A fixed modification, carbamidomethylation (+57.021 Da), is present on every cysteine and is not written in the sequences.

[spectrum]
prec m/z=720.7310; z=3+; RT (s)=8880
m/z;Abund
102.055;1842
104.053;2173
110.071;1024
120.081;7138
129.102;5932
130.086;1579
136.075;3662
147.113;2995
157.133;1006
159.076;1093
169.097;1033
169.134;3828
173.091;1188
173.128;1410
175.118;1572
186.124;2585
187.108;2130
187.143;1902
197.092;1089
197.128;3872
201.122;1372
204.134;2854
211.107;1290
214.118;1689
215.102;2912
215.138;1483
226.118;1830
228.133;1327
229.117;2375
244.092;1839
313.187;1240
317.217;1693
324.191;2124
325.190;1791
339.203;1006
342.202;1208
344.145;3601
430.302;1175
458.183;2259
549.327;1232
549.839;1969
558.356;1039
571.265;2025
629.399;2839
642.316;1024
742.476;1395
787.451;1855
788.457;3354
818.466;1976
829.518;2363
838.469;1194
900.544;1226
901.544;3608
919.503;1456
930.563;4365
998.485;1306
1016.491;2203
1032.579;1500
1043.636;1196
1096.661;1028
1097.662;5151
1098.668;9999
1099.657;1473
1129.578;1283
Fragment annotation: 147.113 is y1 +K, 204.134 is y2 +G, 317.217 is y3 +L, 430.302 is y4 +L, 558.356 is y5 +Q, 629.399 is y6 +A, 742.476 is y7 +L, 829.518 is y8 +S, 930.563 is y9 +T, 1043.636 is y10 +L, 215.102 is b2 +[Formyl]-SV, 344.145 is b3 +E, 458.183 is b4 +N, 571.265 is b5 +L, 642.316 is b6 +A, 1016.491 is b10, 129.102 is y1-H2O, 130.086 is y1-NH3, 186.124 is y2-H2O, 197.092 is b2-H2O, 998.485 is b10-H2O, 187.108 is a2, 313.187 is int. LAQ, 102.055 is immonium E
Assignment: [Formyl]-SVENLATATTTLTSLAQLLGK [85%]
Modifications: formylation on the N-terminus
Precursor error: +1.2 ppm
Matched intensity: 38%
Backbone bonds with an ion: 16 of 20
Source protein: GPI-anchor transamidase component PIGS (Pigs, Q6PD26)
Precursor neutral mass: 2159.171 Da
Residues whose order the peaks leave open: S1-V2, T7-T10

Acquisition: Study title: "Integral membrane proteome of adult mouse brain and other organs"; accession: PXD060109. The sample derives from Mus musculus. Sample conditions: genotype: wild type; material: skeletal muscle; extract: integral membrane fraction (carbonate-extracted); time: adult. The protein sample was treated with trypsin for digestion.